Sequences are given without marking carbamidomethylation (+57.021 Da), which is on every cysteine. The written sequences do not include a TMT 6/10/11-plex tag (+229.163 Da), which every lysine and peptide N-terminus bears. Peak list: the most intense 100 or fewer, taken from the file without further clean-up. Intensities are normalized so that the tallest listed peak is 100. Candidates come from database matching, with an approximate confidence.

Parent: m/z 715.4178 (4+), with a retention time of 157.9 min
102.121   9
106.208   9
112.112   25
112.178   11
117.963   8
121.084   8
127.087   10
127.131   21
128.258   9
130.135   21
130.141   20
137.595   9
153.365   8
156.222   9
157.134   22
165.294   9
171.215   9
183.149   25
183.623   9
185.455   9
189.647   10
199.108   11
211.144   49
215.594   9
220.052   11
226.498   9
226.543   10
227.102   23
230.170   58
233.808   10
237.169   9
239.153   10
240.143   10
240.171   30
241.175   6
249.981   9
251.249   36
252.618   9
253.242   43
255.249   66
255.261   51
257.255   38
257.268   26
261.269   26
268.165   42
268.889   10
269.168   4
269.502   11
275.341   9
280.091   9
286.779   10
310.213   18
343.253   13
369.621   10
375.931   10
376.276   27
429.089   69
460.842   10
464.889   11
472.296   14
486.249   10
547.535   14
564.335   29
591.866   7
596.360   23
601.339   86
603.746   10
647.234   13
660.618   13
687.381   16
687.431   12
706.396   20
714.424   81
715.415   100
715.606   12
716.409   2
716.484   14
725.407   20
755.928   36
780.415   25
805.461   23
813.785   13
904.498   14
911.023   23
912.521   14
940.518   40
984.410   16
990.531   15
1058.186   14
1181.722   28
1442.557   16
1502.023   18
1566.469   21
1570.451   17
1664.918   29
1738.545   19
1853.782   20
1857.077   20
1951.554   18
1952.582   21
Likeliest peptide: IEEIPEVPLVVDDKVEGYK, 0.99
Chemical formula: C123[13C]12H219N24[15N]3O39
Calculated mass: 2857.6297 Da
Precursor mass error: +4.3 ppm
Explained intensity: 27%
Bond coverage: 11 of 18
Stretches of unproven order: I4-E6, V7-L9, K14-V15, G17-Y18
Marked peaks:
376.276: y1 +K
596.360: y3 +GY
725.407: y4 +E
1181.722: y6 +KV
706.396: y8^2+ +DD
755.928: y9^2+ +V
805.461: y10^2+ +V
343.253: b1 +I
472.296: b2 +E
601.339: b3 +E
940.518: b6 +IPE
912.521: a6
715.415: p^4+
230.170: tag ion
127.131: tag reporter
130.135: tag reporter
130.141: tag reporter

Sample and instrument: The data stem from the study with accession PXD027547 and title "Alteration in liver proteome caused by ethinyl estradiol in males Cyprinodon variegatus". Origin (species): Cyprinodon variegatus. Recorded for this sample: run type: fraction series; material: liver; sex: male; TMT mix: 5 ethinyl estradiol 100 ng/L pools and 5 solvent control (DMSO) pools; time: 7 days exposure. Digestion protease: trypsin. Instrument | LTQ Orbitrap Elite.